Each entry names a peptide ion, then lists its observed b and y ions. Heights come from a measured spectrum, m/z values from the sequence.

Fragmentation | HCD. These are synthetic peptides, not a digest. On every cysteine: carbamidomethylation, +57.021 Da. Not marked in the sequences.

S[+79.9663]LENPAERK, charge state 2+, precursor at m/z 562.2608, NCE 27
147.113 4 y1
281.090 12 b2
300.677 2 y5(2+)
303.214 11 y2
357.698 29 y6(2+)
410.132 17 b3
422.220 35 y7(2+)
432.257 5 y3
478.762 31 y8(2+)
503.294 5 y4
524.175 4 b4
600.346 100 y5
714.389 99 y6
843.432 21 y7
956.516 1 y8
977.409 3 b8

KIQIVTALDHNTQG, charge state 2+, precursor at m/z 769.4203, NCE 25
204.098 16 y2
242.186 18 b2
305.146 10 y3
370.245 20 b3
419.188 15 y4
483.329 31 b4
556.247 23 y5
582.397 43 b5
617.351 72 b11(2+)
667.875 79 b12(2+)
671.274 22 y6
683.445 15 b6
731.904 100 b13(2+)
784.358 18 y7
855.396 28 y8
956.443 69 y9
982.593 17 b9
1055.512 43 y10
1119.652 12 b10
1168.596 22 y11
1296.654 23 y12

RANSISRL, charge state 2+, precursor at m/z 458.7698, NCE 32
132.102 35 y1
228.146 7 b2
288.203 9 y2
315.172 6 b6(2+)
342.188 15 b3
375.235 14 y3
393.222 100 b7(2+)
488.319 11 y4
542.305 98 b5
575.351 19 y5
629.337 65 b6
689.394 50 y6
760.431 70 y7

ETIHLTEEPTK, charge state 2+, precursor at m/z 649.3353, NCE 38
147.113 39 y1
231.098 25 b2
248.160 37 y2
344.182 5 b3
345.213 100 y3
474.256 13 y4
477.748 25 y8(2+)
481.241 51 b4
594.325 22 b5
603.298 8 y5
695.372 9 b6
704.346 38 y6
817.430 35 y7
824.415 10 b7
953.457 12 b8
954.489 21 y8
1067.573 1 y9

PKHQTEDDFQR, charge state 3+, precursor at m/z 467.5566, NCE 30
175.119 31 y1
226.155 25 b2
246.140 6 b4(2+)
296.664 14 b5(2+)
303.178 27 y2
361.185 26 b6(2+)
363.214 7 b3
418.698 16 b7(2+)
450.246 72 y3
476.212 8 b8(2+)
565.273 69 y4
588.257 31 y9(2+)
652.305 20 y10(2+)
680.300 100 y5
809.342 41 y6
910.390 26 y7
1038.449 7 y8

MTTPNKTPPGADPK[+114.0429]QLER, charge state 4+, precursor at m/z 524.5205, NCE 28
175.119 5 y1
233.095 13 b2
304.162 5 y2
387.694 2 b7(2+)
417.246 11 y3
436.221 3 b8(2+)
441.233 18 y11(3+)
442.751 100 y6(2+)
500.265 9 y7(2+)
535.783 2 y8(2+)
545.304 22 y4
555.629 2 y14(3+)
564.294 5 y9(2+)
587.980 34 y15(3+)
606.290 2 b12(2+)
612.820 53 y10(2+)
621.662 14 y16(3+)
655.345 7 y17(3+)
661.347 53 y11(2+)
673.334 7 b6
711.870 4 y12(2+)
774.381 16 b7
775.918 3 y13(2+)
787.442 4 y5
871.434 4 b8
881.466 9 y15(2+)
884.495 22 y6
999.522 3 y7
1127.580 3 y9

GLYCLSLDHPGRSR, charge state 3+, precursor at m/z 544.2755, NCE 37
171.113 7 b2
175.119 8 y1
262.151 3 y2
286.667 10 y5(2+)
334.176 4 b3
355.196 100 y6(2+)
412.710 4 y7(2+)
469.252 6 y8(2+)
475.274 3 y4
512.768 32 y9(2+)
569.310 43 y10(2+)
572.326 20 y5
649.325 47 y11(2+)
709.385 16 y6
730.857 26 y12(2+)
824.412 2 y7
1024.528 1 y9

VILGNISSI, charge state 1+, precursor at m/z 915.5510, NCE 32
132.102 4 y1
213.160 91 b2
219.134 12 y2
306.166 18 y3
326.244 30 b3
383.265 16 b4
419.250 5 y4
497.308 100 b5
590.314 5 y6
610.392 63 b6
697.424 5 b7
703.398 18 y7
784.456 4 b8

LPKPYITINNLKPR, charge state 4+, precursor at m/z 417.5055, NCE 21
272.172 4 y2
300.181 2 b5(2+)
319.194 3 y8(3+)
356.723 3 b6(2+)
371.222 6 y6(2+)
400.267 3 y3
427.764 10 y7(2+)
443.594 7 y11(3+)
478.288 49 y8(2+)
486.293 10 y12(3+)
518.644 100 y13(3+)
534.830 7 y9(2+)
599.355 7 b5
616.362 2 y10(2+)
627.394 1 y5
664.888 69 y11(2+)
712.439 1 b6
741.437 3 y6
955.568 1 y8

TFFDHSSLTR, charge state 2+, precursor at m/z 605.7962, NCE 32
175.119 25 y1
249.123 69 b2
276.167 8 y2
350.690 58 y6(2+)
389.251 6 y3
396.192 2 b3
408.204 33 y7(2+)
476.283 31 y4
481.738 92 y8(2+)
511.219 4 b4
555.272 46 y9(2+)
563.315 92 y5
648.278 8 b5
700.374 100 y6
735.310 4 b6
815.401 73 y7
962.469 92 y8
1109.537 4 y9

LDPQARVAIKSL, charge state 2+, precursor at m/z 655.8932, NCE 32
132.102 12 y1
219.134 23 y2
229.118 10 b2
347.229 22 y3
525.267 9 b5
541.838 100 y10(2+)
590.346 17 b11(2+)
599.351 12 y11(2+)
851.473 15 b8
964.557 37 b9
985.615 6 y9
1082.668 13 y10
1092.652 5 b10

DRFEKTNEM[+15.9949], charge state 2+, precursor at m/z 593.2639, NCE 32
166.053 86 y1
272.135 21 b2
295.096 14 y2
389.198 7 b6(2+)
409.139 7 y3
419.204 7 b3
446.220 21 b7(2+)
510.186 3 y4
510.741 52 b8(2+)
535.750 45 y8(2+)
548.246 100 b4
638.281 10 y5
676.341 62 b5
777.389 28 b6
891.432 45 b7
1020.474 38 b8